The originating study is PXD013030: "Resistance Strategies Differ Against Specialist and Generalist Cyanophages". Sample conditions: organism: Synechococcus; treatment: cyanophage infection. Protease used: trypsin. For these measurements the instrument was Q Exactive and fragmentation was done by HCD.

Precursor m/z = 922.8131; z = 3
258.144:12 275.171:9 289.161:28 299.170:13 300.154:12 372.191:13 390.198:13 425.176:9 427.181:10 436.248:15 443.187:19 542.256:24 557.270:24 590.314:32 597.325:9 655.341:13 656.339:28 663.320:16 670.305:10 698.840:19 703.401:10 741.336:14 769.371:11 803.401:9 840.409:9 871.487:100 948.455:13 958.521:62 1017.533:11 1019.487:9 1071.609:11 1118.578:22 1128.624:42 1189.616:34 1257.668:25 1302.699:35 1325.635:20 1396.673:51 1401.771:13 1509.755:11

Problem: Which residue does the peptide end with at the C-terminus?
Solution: K, that is, lysine.

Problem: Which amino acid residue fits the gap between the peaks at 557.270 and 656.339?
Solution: Gap of 99.069 observed, consistent with residue mass 99.068 for valine (V).

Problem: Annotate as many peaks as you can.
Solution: y2 +QK (275.17), y3 +D (390.20), y5 +SI (590.31), y6 +I (703.40), y8 +PA (871.49), y8++ (436.25), y9 +S (958.52), y10 +L (1071.61), y11 +G (1128.62), y12 +E (1257.67), b3 +(-17.03)-QFL (372.19), b5 +GQ (557.27), b6 +V (656.34), b12 (1325.64), b12++ (663.32), b13 +A (1396.67), b13++ (698.84), b14 +I (1509.76), y2-NH3 (258.14), y23-NH3++ (1189.62), internal LGQ (299.17), internal DAI (300.15), internal PDVD (427.18), internal PAISID (597.33)

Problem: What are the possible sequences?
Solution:
1. (-17.03)-QFLGQVDKPDVDAIEGLSPAISIDQK, probability 99%

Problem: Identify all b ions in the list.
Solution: b3, b5, b6, b12, b13 and b14.